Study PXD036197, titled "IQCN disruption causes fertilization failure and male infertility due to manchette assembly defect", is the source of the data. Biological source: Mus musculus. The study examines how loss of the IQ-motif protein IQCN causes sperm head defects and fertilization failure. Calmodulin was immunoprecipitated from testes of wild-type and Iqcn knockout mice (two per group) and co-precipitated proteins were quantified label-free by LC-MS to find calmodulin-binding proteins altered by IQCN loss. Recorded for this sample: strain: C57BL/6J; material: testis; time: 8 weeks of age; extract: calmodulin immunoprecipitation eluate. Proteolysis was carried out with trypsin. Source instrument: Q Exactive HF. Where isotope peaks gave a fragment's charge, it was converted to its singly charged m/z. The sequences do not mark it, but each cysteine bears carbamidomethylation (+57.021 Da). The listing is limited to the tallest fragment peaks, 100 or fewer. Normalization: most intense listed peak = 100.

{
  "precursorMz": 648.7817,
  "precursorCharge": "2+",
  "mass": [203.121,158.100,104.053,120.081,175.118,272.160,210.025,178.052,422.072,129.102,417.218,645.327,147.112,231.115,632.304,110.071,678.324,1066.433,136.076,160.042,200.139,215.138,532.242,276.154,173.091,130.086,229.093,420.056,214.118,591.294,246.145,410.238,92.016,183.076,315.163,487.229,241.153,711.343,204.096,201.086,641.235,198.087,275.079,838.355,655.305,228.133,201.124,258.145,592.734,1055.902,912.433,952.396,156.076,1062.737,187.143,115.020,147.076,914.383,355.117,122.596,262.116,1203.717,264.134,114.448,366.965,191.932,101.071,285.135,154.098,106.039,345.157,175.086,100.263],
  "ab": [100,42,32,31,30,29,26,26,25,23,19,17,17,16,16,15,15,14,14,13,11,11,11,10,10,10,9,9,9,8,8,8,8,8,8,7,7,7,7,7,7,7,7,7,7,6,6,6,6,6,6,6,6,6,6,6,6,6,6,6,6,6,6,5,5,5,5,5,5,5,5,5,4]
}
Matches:
* MVNNCSSDLEK (very high)
Mods: only the fixed ones
Precursor mass error: +0.2 ppm
Intensity explained: 30%
Backbone bonds with an ion: 7 of 10
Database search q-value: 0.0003
From protein: RING finger protein 17 (Rnf17, Q99MV7)
Protein's organism: Mus musculus
Neutral mass: 1295.549 Da
Assigned peaks:
imm. M 104.053
y1-H2O 129.102
y1-NH3 130.086
y1 147.112
a2 203.121
b2 231.115
y2-H2O 258.145
y2 276.154
b3 345.157
y5 591.294
y6 678.324
y7 838.355
y8 952.396
y9 1066.433